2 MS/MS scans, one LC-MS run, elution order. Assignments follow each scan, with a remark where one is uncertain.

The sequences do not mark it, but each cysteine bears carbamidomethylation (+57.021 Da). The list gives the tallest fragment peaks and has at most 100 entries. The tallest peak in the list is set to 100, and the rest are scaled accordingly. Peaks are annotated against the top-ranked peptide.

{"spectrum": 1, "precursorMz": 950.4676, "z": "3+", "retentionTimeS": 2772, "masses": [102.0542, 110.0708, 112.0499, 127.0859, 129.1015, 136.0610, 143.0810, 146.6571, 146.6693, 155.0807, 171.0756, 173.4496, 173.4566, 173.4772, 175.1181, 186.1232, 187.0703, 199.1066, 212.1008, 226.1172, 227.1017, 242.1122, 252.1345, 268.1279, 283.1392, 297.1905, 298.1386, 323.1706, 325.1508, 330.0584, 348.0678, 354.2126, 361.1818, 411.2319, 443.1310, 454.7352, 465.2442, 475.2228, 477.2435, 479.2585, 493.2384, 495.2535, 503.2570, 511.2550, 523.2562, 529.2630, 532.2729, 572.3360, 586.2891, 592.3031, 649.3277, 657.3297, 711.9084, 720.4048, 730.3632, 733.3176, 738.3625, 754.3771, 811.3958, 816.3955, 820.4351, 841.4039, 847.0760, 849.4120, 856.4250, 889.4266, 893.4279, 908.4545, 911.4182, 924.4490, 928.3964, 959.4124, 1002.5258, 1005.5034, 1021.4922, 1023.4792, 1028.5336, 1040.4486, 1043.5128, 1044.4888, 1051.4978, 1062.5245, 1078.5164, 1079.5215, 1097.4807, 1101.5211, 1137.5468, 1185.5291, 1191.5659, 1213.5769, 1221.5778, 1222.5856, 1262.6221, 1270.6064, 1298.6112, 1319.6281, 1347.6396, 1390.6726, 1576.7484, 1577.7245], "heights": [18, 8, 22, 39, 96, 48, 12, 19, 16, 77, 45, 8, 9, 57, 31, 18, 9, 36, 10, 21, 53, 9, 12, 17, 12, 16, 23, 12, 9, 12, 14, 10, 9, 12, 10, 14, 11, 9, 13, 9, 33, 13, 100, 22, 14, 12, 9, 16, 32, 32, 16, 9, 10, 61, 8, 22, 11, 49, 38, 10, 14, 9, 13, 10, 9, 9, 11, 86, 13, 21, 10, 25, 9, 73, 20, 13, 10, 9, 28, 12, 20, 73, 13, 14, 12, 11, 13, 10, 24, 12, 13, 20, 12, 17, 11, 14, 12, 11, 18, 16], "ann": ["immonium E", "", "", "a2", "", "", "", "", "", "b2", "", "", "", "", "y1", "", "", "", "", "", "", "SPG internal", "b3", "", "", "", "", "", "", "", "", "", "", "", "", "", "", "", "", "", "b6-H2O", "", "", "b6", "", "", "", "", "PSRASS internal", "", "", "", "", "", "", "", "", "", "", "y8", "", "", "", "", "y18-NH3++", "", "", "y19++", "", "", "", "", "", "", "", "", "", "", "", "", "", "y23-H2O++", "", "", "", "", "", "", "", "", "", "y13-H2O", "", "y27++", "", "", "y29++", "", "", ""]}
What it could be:
  GPPGTTPVAASPSRASSSPGRGGSSEPGSPR selected as M+1 | 0.35
Precursor neutral mass: 2848.381 Da (M+1 peak)

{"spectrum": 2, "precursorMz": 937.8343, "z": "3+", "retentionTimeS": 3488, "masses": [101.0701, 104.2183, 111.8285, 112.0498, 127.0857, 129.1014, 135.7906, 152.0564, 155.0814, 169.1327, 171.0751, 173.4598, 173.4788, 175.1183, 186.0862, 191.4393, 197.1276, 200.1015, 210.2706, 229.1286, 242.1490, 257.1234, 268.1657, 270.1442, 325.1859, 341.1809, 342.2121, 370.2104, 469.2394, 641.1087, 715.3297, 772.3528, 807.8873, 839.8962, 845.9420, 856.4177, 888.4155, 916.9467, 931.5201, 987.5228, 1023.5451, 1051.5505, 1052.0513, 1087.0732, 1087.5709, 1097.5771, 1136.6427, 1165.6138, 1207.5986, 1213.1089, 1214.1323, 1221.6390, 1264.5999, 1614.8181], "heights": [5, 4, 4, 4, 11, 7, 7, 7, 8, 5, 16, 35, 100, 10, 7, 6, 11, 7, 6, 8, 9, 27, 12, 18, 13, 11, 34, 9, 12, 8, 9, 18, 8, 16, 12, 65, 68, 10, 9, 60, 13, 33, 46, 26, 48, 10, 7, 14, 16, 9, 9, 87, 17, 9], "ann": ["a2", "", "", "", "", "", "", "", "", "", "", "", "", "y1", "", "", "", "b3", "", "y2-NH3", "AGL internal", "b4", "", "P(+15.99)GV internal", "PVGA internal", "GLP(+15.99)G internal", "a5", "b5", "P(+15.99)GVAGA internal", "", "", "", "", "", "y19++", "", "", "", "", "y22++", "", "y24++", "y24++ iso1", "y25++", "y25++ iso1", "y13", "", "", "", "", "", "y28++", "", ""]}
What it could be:
  GAAGLP(+15.99)GVAGAP(+15.99)GLP(+15.99)GPRGIP(+15.99)GPVGAAGATGAR | 0.30
Precursor neutral mass: 2810.481 Da

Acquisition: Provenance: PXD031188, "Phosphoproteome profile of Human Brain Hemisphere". The sample analysed here came from Homo sapiens. Proteins were subjected to digestion with trypsin. Instrument = Orbitrap Fusion; fragmentation = HCD.